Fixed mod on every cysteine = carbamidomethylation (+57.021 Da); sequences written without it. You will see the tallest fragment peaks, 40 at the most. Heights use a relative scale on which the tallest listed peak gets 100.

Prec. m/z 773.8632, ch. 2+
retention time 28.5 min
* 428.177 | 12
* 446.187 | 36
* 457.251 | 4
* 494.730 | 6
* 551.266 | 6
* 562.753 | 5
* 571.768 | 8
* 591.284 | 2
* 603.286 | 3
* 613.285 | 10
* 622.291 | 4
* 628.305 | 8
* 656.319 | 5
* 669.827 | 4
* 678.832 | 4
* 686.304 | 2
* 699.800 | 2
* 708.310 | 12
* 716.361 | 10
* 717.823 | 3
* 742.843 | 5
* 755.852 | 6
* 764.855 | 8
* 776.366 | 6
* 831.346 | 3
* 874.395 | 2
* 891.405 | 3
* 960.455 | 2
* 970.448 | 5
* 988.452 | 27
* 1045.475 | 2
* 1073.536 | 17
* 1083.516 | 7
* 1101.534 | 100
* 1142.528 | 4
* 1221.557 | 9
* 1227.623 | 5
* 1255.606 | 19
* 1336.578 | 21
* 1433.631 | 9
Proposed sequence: LPDSFRPSSNPGTGD
Reliability: 99%
Elemental formula: C65H99N19O25
Calculated monoisotopic mass: 1545.7059 Da
Mass error: +3.8 ppm
Explained intensity: 69%
Bonds covered: 7 of 14
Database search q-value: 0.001
Residues whose order the peaks leave open: S4-R6, P7-N10, P11-G12, G14-D15
Annotation: 446.187 is y5+, 831.346 is y9+, 1221.557 is y12+, 1336.578 is y13+, 1433.631 is y14+, 1101.534 is b10+, 551.266 is b10++, 1255.606 is b12+, 628.305 is b12++, 678.832 is b13++, 428.177 is y5-H2O+, 708.310 is y14-H2O++, 1083.516 is b10-H2O+, 591.284 is b11-NH3++, 669.827 is b13-H2O++, 1073.536 is a10+, 764.855 is precursor-H2O++, 603.286 is int PDSFR

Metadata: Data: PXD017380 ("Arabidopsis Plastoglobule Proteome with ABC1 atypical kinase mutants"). Sample origin: Arabidopsis thaliana. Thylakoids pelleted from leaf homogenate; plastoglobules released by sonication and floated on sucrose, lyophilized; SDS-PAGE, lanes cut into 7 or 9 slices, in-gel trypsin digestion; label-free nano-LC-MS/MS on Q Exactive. Sample conditions: strain: Col-0; time: 2.5 weeks growth; medium: soil, 16 hour photoperiod. Protein cleavage by trypsin. The mass spectrometer was Q Exactive.